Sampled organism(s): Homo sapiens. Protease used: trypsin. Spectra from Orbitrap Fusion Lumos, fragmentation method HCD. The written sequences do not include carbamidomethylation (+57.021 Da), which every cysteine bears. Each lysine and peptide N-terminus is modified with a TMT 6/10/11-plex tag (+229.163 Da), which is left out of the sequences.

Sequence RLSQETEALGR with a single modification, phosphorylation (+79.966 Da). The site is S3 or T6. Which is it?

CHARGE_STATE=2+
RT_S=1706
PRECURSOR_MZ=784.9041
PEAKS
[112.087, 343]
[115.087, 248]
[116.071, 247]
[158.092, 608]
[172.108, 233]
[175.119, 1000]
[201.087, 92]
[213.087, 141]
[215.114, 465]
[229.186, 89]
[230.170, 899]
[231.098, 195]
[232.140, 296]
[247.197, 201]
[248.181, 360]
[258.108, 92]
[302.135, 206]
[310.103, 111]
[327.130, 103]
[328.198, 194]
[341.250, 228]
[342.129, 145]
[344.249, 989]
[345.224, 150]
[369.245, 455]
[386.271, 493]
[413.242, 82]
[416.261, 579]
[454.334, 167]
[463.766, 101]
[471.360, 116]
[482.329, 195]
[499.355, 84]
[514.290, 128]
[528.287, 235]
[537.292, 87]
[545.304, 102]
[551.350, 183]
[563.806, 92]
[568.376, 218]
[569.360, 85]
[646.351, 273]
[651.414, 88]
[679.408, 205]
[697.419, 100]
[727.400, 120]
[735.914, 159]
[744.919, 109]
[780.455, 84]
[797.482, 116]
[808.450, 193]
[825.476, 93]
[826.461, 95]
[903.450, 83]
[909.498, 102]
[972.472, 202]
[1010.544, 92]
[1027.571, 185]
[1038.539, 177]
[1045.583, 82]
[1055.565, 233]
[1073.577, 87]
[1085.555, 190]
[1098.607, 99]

The modified residue is S3: RLS[+79.9663]QETEALGR. Take y6 at 646.351 and y8 at 903.450: this evidence fits S3 and not T6.

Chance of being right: 95%
Identified fragments:
* 112.087 = imm(R-NH3)
* 158.092 = y1-NH3
* 175.119 = y1
* 201.087 = internal EA
* 213.087 = internal ET-H2O
* 215.114 = y2-NH3
* 230.170 = whole tag
* 231.098 = internal ET
* 232.140 = y2
* 258.108 = internal QE
* 302.135 = internal TEA
* 328.198 = y3-NH3
* 345.224 = y3
* 386.271 = b1
* 413.242 = b5-H3PO4 2+
* 416.261 = y4
* 463.766 = b6-H3PO4 2+
* 471.360 = a2
* 482.329 = b2-NH3
* 499.355 = b2
* 545.304 = y5
* 563.806 = b8-H3PO4 2+
* 568.376 = b3-H3PO4
* 646.351 = y6
* 735.914 = parent-H3PO4 2+
* 825.476 = b5-H3PO4
* 903.450 = y8
* 972.472 = y9-H3PO4
* 1055.565 = b7-H3PO4
* 1085.555 = y10-H3PO4